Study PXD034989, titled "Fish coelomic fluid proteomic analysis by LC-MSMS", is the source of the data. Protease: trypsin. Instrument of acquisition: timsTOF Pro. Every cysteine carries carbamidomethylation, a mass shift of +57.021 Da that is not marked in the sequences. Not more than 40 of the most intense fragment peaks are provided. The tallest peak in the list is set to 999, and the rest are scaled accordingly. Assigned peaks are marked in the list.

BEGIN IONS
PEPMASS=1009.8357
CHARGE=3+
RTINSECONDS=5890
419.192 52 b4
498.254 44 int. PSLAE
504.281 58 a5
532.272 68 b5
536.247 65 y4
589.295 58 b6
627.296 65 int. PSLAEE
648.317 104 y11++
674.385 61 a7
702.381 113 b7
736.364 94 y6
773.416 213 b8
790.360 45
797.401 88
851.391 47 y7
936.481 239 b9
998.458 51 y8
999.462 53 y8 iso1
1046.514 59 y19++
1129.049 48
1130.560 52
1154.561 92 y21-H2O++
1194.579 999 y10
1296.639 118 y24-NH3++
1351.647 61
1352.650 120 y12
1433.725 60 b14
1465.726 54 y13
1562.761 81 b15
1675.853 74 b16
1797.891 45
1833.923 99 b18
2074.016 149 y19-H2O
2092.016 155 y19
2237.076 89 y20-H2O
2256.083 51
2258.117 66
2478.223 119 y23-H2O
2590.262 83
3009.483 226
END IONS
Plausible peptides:
  FDGVLGLAYPSLAEELGTPVFDSIM(ox)NQK | very strong
PTMs: oxidation on M25; Chemical formula: C137H211N31O44S; Calculated monoisotopic mass: 3026.4947 Da; Error: -3.1 ppm; Backbone bonds with an ion: 15 of 27; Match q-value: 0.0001; Neutral mass: 3026.485 Da